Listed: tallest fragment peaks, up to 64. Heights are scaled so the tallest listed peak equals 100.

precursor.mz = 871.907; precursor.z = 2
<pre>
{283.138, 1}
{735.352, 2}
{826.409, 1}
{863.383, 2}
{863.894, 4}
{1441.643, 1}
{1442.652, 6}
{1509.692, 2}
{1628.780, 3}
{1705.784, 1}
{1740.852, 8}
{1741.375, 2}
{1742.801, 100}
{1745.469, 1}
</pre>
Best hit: DGKPENEFAFNAEFK
Est. probability: 60%
Labelled peaks: b3-H2O 283.14; y7 826.41; parent-NH3 2+ 863.38; y12 1442.65; parent 1742.80

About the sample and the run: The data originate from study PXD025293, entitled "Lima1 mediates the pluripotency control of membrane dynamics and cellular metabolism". Derived from Mus musculus. Conditions of this sample: treatment: proximity-dependent biotinylation of Lima1 interactors; extract: anti-biotin antibody enrichment of biotinylated peptides. The protease used was trypsin. Spectrometer: timsTOF Pro. Charge deconvolution was applied to those fragments whose charge was readable.